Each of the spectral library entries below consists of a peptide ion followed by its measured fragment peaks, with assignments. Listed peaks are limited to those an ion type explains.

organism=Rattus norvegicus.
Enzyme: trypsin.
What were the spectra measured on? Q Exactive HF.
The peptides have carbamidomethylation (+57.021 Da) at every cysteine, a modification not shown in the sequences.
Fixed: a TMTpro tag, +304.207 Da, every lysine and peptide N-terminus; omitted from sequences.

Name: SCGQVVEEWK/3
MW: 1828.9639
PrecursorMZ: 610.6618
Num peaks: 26
159.092 222 imm W
171.149 31 int. VV-28
186.087 59 int. GQ
199.144 22 int. VV
201.123 47 int. VE-28
229.118 70 int. VE
231.097 23 int. EE-28
241.082 28 int. EE-18
259.092 34 int. EE
305.214 112 whole tag
392.246 90 b1
451.320 507 y1
552.277 167 b2
620.373 76 y2-17
637.399 291 y2
709.362 153 a4
737.357 999 b4
748.431 35 y3-18
766.442 117 y3
808.430 82 a5
836.425 370 b5
877.473 49 y4-18
895.484 130 y4
935.493 64 b6
994.552 39 y5
1193.577 28 b8
Reliability: very strong

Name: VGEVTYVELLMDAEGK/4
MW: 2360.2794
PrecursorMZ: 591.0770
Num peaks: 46
136.076 942 imm Y
159.076 17 int. GE-28
183.113 43 int. VT-18
187.071 26 int. GE
199.180 22 int. LL-28
201.087 15 int. AE
201.123 25 int. VT
215.139 15 int. EL-28
226.163 23 y1^2
227.175 20 int. LL
229.118 94 int. EV
235.144 87 int. YV-28
237.123 45 int. TY-28
243.134 20 int. EL
247.074 24 int. MD
263.139 50 int. YV
265.118 36 int. TY
305.214 32 whole tag
318.111 14 int. MDA
342.202 24 int. VEL
356.217 13 int. ELL
360.158 20 int. LMD
364.187 15 int. VTY
376.288 14 a1
392.181 34 int. YVE
404.282 101 b1
451.319 84 y1
461.304 56 b2
508.341 302 y2
562.351 44 a3
619.373 43 y3-18
637.384 92 y3
661.420 40 a4
689.415 396 b4
708.421 60 y4
762.468 29 a5
772.452 999 b5-18
790.462 773 b5
823.447 69 y5
925.530 68 a6
935.515 235 b6-18
953.526 278 b6
954.487 37 y6
1052.594 90 b7
1163.625 17 b8-18
1181.637 66 b8
Reliability: very strong

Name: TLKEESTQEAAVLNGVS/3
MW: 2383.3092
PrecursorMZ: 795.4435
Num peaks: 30
157.097 21 int. GV
172.072 59 int. NG
228.134 35 int. LN
258.108 29 int. QE
271.140 42 int. NGV
285.156 66 int. LNG
305.214 41 whole tag
384.224 26 int. VLNG
406.262 20 b1
951.648 65 b3
1080.690 103 b4
1209.732 234 b5
1278.752 46 b6-18
1296.764 157 b6
1379.802 123 b7-18
1397.813 199 b7
1497.876 34 a8
1507.861 76 b8-18
1525.872 266 b8
1626.919 64 a9
1636.896 64 b9-18
1654.913 664 b9
1697.959 34 a10
1707.937 50 b10-18
1725.950 718 b10
1768.993 49 a11
1778.972 84 b11-18
1796.987 999 b11
1878.046 24 b12-18
1896.057 247 b12
Reliability: very strong